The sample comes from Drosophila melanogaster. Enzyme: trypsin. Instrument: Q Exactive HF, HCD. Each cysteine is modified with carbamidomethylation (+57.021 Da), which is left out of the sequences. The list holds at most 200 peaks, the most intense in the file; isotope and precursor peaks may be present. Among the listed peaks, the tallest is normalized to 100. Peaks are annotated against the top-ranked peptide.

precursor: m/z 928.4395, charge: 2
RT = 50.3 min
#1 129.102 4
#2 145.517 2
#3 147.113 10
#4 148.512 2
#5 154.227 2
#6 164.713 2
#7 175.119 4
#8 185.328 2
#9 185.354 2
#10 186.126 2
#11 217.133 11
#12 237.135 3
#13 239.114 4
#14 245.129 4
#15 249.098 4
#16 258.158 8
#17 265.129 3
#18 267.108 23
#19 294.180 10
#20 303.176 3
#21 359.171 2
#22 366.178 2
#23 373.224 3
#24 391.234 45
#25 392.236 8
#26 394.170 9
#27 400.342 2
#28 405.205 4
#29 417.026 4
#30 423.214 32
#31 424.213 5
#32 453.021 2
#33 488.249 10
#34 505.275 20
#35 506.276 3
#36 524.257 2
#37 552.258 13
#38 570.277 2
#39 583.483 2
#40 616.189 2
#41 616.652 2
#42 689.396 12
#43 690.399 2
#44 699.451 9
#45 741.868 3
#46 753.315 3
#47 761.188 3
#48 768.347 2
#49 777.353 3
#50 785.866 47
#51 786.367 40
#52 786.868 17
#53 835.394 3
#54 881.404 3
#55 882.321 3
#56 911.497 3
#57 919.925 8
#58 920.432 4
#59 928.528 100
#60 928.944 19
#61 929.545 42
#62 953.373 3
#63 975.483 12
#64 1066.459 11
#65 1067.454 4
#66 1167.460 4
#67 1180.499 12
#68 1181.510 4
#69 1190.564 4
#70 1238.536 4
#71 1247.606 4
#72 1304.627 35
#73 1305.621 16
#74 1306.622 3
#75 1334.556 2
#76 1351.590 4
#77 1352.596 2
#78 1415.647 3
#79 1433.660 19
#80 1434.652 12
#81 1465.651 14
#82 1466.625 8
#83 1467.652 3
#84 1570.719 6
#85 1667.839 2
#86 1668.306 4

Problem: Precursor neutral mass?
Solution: Evaluating 2 × (m/z − 1.00728) gives 1854.864 Da.

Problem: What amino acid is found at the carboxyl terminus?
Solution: Lysine, written K.

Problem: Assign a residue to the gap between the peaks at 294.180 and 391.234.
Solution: For a gap of 97.054, the match is proline (P), with residue mass 97.053.

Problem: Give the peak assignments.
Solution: 147.11 y1 +K, 294.18 y2 +F, 391.23 y3 +P, 505.28 y4 +N, 689.40 y6 +AI, 975.48 y9 +GND, 488.25 y9^2+, 1190.56 y11 +SQ, 1247.61 y12 +G, 1304.63 y13 +G, 1433.66 y14 +E, 1570.72 y15 +H, 785.87 y15^2+, 835.39 y16^2+ +V, 423.21 b3 +WVH, 552.26 b4 +E, 753.32 b7 +GGS, 881.40 b8 +Q, 1167.46 b11 +GND, 1238.54 b12 +A, 1351.59 b13 +I, 1465.65 b14 +N, 129.10 y1-H2O, 373.22 y3-H2O, 1415.65 y14-H2O, 777.35 y15-NH3^2+, 405.21 b3-H2O, 1334.56 b13-NH3, 258.16 a2, 524.26 a4, 919.93 precursor-NH3^2+, 217.13 internal-PF-CO, 237.14 internal-VH, 239.11 internal-HE-CO, 245.13 internal-PF, 249.10 internal-HE-H2O, 267.11 internal-HE, 359.17 internal-NPF, 366.18 internal-VHE, 392.24 y3 iso1, 506.28 y4 iso1, 690.40 y6 iso1, 786.37 y15^2+ iso1, 786.87 y15^2+ iso2, 920.43 precursor-NH3^2+ iso1, 1305.62 y13 iso1, 1306.62 y13 iso2, 1352.60 b13 iso1, 1434.65 y14 iso1

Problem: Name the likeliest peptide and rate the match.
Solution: {"WVHEGGSQGNDAINPFK": "99%"}

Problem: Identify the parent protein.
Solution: Uncharacterized protein, isoform L (Dmel\CG1674, H9XVM9), residues 315 to 331 (shared; other genes: 1).

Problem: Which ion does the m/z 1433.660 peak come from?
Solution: m/z: 1433.660 | Ion: y14 | Description: the last 14 residues (EGGSQGNDAINPFK), charge 1+